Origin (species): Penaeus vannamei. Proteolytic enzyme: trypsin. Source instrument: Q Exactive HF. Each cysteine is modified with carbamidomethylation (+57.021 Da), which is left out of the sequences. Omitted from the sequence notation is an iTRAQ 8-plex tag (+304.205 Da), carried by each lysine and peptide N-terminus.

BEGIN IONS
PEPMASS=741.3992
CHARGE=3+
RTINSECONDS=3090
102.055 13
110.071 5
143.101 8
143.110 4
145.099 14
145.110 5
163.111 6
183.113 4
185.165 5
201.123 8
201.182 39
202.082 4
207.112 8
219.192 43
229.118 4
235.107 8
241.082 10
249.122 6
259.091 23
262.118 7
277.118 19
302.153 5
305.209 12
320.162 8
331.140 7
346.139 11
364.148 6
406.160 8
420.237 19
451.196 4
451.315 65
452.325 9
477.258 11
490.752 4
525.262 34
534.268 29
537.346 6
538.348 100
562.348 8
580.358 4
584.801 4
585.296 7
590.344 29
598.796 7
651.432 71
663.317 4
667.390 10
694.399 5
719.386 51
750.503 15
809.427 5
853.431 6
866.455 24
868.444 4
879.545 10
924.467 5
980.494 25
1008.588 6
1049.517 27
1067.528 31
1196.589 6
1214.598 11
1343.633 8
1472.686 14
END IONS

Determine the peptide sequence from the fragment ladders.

The precursor ion (m/z 741.3992, charge 3+) has a neutral mass of 2221.176 Da.

Reading from the C-terminal end, the y series starts at water plus a proton (19.018):
y1 451.315: +432.297 = K(+304.21)
y2 538.348: +87.033 = S
y3 651.432: +113.084 = L/I
y4 750.503: +99.071 = V
y5 879.545: +129.042 = E
y6 1008.588: +129.043 = E
MH+ - last y ion: 1213.60 = an open gap

b fragments, read from the N-terminus, starting with one proton (1.007):
b1 420.237: +419.230 = D with the terminal +304.21
b2 477.258: +57.021 = G
b3 590.344: +113.086 = L/I
b4 719.386: +129.042 = E
b5 866.455: +147.069 = F
b6 980.494: +114.039 = N
b7 1067.528: +87.034 = S
b8 1214.598: +147.070 = F
b9 1343.633: +129.035 = E
b10 1472.686: +129.053 = E

So the match is DGIEFNSFEEVISK, and its mass works out to 2221.173 Da. The masses do not tell L from I, so that choice is not read from the ladders.

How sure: firm
Annotation: 538.348 -> y2, 651.432 -> y3, 451.315 -> y1, 719.386 -> b4, 1067.528 -> b7, 590.344 -> b3, 1049.517 -> b7-H2O, 980.494 -> b6, 866.455 -> b5, 259.091 -> internal EE, 277.118 -> internal EF, 420.237 -> b1, 750.503 -> y4, 1472.686 -> b10, 102.055 -> E immonium, 477.258 -> b2, 1214.598 -> b8, 346.139 -> internal SFE-H2O, 241.082 -> internal EE-H2O, 879.545 -> y5, 201.123 -> internal IS, 562.348 -> a3, 406.160 -> internal FEE, 207.112 -> internal SF-CO, 1343.633 -> b9, 235.107 -> internal SF, 262.118 -> internal FN, 364.148 -> internal SFE, 1008.588 -> y6, 1196.589 -> b8-H2O, 249.122 -> internal EF-CO, 183.113 -> internal IS-H2O, 229.118 -> internal EV, 202.082 -> internal NS